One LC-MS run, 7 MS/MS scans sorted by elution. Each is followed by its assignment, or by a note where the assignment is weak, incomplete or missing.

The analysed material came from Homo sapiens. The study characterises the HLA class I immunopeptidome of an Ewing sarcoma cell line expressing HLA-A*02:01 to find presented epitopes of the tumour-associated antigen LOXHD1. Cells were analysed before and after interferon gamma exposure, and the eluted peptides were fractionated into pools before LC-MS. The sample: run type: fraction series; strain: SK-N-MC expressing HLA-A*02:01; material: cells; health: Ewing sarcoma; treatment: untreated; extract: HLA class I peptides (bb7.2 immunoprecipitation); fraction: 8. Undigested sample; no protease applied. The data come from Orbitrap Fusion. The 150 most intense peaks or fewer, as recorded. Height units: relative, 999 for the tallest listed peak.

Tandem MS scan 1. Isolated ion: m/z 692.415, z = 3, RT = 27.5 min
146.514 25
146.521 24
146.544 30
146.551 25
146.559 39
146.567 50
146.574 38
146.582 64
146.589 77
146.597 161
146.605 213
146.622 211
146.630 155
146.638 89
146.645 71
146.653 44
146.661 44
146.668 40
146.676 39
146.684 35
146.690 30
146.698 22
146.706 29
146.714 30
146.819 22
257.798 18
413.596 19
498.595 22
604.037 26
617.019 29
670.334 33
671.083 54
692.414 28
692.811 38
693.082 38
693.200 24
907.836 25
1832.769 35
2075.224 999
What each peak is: none made
Potential peptides: unknown

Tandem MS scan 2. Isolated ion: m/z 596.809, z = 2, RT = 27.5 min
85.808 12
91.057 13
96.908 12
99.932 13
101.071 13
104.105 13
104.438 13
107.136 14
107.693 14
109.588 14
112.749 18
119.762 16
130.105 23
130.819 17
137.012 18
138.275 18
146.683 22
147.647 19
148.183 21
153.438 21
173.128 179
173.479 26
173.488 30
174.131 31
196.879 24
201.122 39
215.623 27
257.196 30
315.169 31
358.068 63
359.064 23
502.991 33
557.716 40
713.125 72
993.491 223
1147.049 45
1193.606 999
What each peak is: none made
Potential peptides: unidentified

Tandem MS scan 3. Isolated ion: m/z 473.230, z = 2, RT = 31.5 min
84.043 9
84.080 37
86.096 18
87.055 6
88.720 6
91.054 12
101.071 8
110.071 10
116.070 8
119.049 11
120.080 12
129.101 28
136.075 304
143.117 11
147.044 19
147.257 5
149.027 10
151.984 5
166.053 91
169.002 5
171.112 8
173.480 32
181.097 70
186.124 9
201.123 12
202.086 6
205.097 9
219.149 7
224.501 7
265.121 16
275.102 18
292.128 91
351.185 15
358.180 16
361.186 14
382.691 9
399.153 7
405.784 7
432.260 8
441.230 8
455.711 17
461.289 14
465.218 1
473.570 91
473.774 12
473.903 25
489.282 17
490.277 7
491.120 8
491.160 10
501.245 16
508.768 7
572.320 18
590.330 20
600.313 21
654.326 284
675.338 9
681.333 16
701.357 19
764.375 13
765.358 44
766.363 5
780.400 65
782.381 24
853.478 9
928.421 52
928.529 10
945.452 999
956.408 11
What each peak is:
ion	m/z
Q-NH3 immonium	84.043
K-NH3 immonium	84.080
Q immonium	101.071
F immonium	120.080
Y immonium	136.075
y1	166.053
y2-CH4SO	201.123
y2	265.121
b2-NH3	275.102
b2	292.128
int(KGFV)	432.260
p-CH4SO++	441.230
y6-CH4SO	590.330
y6	654.326
b6	681.333
y7-NH3	765.358
y7-NH3 isotope	766.363
b7	780.400
y7	782.381
p	945.452
Potential peptides: {"YQGKGFVM(ox)": "85%", "another sequence or form": "15%"}
Modified residues: oxidation on M8; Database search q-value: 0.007

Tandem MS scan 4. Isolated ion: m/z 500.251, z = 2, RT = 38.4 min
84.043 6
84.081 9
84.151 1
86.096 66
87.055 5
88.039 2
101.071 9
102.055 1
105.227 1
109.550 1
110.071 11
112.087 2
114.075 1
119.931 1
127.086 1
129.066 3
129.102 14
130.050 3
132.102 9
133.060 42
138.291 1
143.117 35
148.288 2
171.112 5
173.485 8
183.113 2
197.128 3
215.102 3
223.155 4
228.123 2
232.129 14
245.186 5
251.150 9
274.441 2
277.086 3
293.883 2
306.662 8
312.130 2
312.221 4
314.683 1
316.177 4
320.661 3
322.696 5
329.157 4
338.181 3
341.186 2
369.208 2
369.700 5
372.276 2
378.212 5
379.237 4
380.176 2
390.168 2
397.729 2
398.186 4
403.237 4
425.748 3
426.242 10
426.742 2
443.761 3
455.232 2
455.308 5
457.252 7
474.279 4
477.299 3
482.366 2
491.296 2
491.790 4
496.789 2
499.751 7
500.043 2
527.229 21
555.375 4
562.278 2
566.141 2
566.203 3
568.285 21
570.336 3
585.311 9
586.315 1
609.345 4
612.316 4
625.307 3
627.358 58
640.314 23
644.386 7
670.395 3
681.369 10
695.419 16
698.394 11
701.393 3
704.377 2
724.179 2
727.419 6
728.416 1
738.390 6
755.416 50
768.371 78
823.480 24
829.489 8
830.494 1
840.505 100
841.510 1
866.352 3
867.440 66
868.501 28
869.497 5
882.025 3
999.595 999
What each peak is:
ion	m/z
L/I immonium	86.096
N immonium	87.055
Q immonium	101.071
E immonium	102.055
H immonium	110.071
y1	133.060
y2-NH3	215.102
a2	223.155
y2	232.129
b2	251.150
b5++	320.661
b3-H2O	380.176
b3	398.186
b4	527.229
a5	612.316
b5	640.314
b6-CH4SO	704.377
b6	768.371
b7	867.440
Potential peptides: {"HLM(ox)EIQVN": "90%"}
Modified residues: oxidation on M3; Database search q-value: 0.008

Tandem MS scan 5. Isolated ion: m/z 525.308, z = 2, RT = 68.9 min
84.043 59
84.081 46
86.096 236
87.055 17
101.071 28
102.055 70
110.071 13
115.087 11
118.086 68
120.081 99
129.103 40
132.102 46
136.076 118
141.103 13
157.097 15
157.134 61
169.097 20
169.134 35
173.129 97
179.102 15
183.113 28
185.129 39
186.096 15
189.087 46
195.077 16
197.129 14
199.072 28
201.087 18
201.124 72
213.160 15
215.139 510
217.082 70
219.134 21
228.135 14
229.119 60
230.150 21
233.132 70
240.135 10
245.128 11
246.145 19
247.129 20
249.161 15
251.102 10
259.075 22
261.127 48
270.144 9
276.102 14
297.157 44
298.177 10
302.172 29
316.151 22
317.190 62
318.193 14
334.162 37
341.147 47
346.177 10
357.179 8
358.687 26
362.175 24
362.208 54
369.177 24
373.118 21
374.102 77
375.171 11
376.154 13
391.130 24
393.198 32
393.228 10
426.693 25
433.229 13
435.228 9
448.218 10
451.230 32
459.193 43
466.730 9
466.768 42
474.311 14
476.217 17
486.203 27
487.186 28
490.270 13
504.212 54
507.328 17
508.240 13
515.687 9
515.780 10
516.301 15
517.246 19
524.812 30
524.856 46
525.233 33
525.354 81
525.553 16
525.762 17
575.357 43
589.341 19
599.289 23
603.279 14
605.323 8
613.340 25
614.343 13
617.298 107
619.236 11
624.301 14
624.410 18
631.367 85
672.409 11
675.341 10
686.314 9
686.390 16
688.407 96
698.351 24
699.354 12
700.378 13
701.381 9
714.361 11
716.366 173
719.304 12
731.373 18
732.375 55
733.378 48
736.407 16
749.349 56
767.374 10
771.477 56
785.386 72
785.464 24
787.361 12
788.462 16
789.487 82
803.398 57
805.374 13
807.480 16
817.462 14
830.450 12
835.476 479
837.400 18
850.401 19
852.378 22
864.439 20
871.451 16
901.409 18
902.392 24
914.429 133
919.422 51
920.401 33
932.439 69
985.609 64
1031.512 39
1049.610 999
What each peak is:
ion	m/z
K-NH3 immonium	84.081
L/I immonium	86.096
y1	118.086
F immonium	120.081
b2-H2O	197.129
b2	215.139
b3-CH4SO	298.177
b3	362.175
b8++	466.768
int(FKVV)	474.311
p-H2O++	516.301
b6-CH4SO	672.409
b6	736.407
y7-CH4SO	771.477
a7	807.480
b7-H2O	817.462
b7	835.476
p	1049.610
Potential peptides: {"TIM(ox)FKVVPV": "45%", "another sequence or form": "55%"}

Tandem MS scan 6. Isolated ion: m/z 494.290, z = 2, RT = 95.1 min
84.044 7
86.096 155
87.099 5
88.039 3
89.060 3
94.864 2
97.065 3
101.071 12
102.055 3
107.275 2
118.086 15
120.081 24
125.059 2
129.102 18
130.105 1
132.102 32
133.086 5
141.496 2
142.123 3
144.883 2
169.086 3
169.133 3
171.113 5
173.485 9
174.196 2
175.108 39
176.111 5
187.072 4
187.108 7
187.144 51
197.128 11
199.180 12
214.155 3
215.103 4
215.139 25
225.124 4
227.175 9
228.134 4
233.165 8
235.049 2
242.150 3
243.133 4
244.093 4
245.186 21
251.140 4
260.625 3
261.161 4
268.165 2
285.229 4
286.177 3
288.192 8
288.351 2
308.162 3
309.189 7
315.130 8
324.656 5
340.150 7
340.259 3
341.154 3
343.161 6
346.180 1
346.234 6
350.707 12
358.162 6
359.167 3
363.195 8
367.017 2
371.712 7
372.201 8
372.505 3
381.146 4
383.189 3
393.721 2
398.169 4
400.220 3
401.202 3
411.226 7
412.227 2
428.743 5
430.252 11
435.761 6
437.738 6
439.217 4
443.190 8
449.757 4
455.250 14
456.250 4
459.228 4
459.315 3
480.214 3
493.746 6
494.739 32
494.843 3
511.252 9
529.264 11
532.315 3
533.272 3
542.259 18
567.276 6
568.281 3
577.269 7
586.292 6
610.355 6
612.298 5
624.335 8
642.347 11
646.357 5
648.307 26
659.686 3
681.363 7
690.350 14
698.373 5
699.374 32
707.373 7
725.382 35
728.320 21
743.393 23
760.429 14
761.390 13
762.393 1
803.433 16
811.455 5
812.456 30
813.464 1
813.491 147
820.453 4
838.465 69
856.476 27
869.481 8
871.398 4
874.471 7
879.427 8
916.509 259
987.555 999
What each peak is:
ion	m/z
Q-NH3 immonium	84.044
L/I immonium	86.096
L/I immonium isotope	87.099
D immonium	88.039
Q immonium	101.071
y1	132.102
a2	187.144
b2-H2O	197.128
b2	215.139
y2-H2O	227.175
y2	245.186
b3-H2O	268.165
b3	286.177
int(ADQ)	315.130
y3	346.234
b4-H2O	383.189
b4	401.202
y4	459.315
b5-H2O	511.252
b5	529.264
b6-H2O	624.335
b6	642.347
b7-H2O	725.382
b7	743.393
b8-H2O	838.465
b8	856.476
Potential peptides: {"TIADQITLL": "95%"}
Modified residues: none; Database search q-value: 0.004
Likely interfering peptide: ELDVQIIGV/2 at m/z 493.28, with y1 118.086, y2 175.108, b2 243.133, y3 288.192, b3 358.162, b6 698.373, b7 811.455

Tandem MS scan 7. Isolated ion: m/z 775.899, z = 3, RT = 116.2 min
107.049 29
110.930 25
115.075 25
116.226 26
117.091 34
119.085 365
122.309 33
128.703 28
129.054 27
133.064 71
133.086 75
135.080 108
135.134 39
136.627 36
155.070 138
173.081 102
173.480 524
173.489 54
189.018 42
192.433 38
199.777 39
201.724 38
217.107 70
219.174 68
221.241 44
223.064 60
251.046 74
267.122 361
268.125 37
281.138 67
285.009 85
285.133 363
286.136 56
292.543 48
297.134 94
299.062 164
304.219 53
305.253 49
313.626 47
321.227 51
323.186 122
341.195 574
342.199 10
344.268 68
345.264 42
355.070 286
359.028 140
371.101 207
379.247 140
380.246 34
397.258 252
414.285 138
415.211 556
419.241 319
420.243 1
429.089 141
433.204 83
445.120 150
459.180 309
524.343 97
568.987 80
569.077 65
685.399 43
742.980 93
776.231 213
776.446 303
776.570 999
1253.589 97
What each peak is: none made
Potential peptides: unknown